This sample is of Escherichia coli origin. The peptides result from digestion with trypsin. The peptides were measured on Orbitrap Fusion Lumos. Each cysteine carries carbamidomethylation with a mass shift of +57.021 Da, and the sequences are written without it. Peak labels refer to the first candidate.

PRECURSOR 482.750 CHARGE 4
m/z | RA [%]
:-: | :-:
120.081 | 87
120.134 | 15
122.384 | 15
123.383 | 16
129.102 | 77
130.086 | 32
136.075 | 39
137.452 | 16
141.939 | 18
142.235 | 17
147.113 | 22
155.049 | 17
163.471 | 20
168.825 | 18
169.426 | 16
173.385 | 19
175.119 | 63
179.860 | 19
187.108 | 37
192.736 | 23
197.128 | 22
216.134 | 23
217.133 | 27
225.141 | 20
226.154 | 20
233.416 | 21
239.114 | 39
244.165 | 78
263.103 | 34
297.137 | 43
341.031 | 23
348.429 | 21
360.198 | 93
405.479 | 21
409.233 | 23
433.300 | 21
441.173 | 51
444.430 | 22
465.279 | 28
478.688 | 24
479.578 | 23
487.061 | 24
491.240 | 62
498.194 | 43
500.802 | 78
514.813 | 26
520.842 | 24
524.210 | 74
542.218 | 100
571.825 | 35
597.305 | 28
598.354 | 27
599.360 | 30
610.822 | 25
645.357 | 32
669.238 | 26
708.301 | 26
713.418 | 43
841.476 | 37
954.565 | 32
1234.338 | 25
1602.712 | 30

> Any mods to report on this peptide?
No, none to report.

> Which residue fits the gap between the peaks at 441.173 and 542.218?
The match is threonine (T): gap 101.045, residue mass 101.048.

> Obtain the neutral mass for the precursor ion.
Neutral mass: 1926.971 Da; formula: (m/z − 1.00728) × 4.

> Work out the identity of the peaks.
imm F 120.081, y(1)-H2O 129.102, y(1)-NH3 130.086, y(1) 147.113, y(2)-H2O 226.154, b(2) 239.114, y(2) 244.165, b(4) 441.173, b(5)-H2O 524.210, b(5) 542.218, y(10)++ 571.825, y(11)++ 645.357, y(6) 713.418

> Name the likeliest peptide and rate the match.
HTSDTPFDVSKLNELPK, firm

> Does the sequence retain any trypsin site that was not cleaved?
1, on the C-terminal side of K11.

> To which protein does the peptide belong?
L-asparaginase 2 (ansB, P00805), residues 219 to 235.

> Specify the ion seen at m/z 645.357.
Ion: y(11)++. m/z: 645.357. Corresponds to the last 11 residues (FDVSKLNELPK), charge 2+.

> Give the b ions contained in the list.
b2, b4 and b5.